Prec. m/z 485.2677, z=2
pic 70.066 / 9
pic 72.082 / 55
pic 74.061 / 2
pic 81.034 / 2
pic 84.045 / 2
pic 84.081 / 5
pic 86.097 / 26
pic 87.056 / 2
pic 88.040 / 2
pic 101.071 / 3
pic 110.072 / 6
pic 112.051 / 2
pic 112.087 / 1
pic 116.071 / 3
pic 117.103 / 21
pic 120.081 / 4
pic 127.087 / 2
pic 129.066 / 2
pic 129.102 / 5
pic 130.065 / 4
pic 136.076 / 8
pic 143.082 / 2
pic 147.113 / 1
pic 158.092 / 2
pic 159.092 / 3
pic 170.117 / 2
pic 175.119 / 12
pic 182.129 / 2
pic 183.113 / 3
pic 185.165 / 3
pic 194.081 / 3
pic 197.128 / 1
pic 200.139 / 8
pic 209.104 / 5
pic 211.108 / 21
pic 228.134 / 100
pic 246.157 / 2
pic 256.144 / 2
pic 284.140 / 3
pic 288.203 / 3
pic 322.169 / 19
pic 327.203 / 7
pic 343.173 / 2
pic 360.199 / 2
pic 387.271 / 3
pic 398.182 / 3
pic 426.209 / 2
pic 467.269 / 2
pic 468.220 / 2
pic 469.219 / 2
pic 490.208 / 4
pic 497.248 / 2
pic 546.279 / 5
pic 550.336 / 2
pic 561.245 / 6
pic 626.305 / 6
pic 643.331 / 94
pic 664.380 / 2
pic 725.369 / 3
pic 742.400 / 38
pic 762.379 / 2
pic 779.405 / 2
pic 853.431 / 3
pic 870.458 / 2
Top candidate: VQVPWNAR (99%)
Mods: none | Theoretical neutral mass: 968.5192 Da | Mass error: +1.7 ppm
Assignments:
pic 70.066 / 9 <imm P>
pic 72.082 / 55 <imm V>
pic 74.061 / 2 <unassigned>
pic 81.034 / 2 <unassigned>
pic 84.045 / 2 <imm Q-NH3>
pic 84.081 / 5 <unassigned>
pic 86.097 / 26 <unassigned>
pic 87.056 / 2 <imm N>
pic 88.040 / 2 <unassigned>
pic 101.071 / 3 <imm Q>
pic 110.072 / 6 <unassigned>
pic 112.051 / 2 <unassigned>
pic 112.087 / 1 <imm R-NH3>
pic 116.071 / 3 <unassigned>
pic 117.103 / 21 <unassigned>
pic 120.081 / 4 <unassigned>
pic 127.087 / 2 <unassigned>
pic 129.066 / 2 <unassigned>
pic 129.102 / 5 <unassigned>
pic 130.065 / 4 <unassigned>
pic 136.076 / 8 <unassigned>
pic 143.082 / 2 <unassigned>
pic 147.113 / 1 <unassigned>
pic 158.092 / 2 <y1-NH3>
pic 159.092 / 3 <imm W>
pic 170.117 / 2 <unassigned>
pic 175.119 / 12 <y1>
pic 182.129 / 2 <unassigned>
pic 183.113 / 3 <unassigned>
pic 185.165 / 3 <unassigned>
pic 194.081 / 3 <unassigned>
pic 197.128 / 1 <int VP>
pic 200.139 / 8 <a2>
pic 209.104 / 5 <unassigned>
pic 211.108 / 21 <b2-NH3>
pic 228.134 / 100 <b2>
pic 246.157 / 2 <y2>
pic 256.144 / 2 <int PW-CO>
pic 284.140 / 3 <int PW>
pic 288.203 / 3 <unassigned>
pic 322.169 / 19 <y5^2>
pic 327.203 / 7 <b3>
pic 343.173 / 2 <y3-NH3>
pic 360.199 / 2 <y3>
pic 387.271 / 3 <unassigned>
pic 398.182 / 3 <int PWN>
pic 426.209 / 2 <unassigned>
pic 467.269 / 2 <unassigned>
pic 468.220 / 2 <unassigned>
pic 469.219 / 2 <int PWNA>
pic 490.208 / 4 <unassigned>
pic 497.248 / 2 <int VPWN>
pic 546.279 / 5 <y4>
pic 550.336 / 2 <unassigned>
pic 561.245 / 6 <unassigned>
pic 626.305 / 6 <y5-NH3>
pic 643.331 / 94 <y5>
pic 664.380 / 2 <unassigned>
pic 725.369 / 3 <y6-NH3>
pic 742.400 / 38 <y6>
pic 762.379 / 2 <unassigned>
pic 779.405 / 2 <unassigned>
pic 853.431 / 3 <y7-NH3>
pic 870.458 / 2 <y7>

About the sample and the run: Cleaved with trypsin. The instrument was Q Exactive HF, and the fragmentation method was HCD.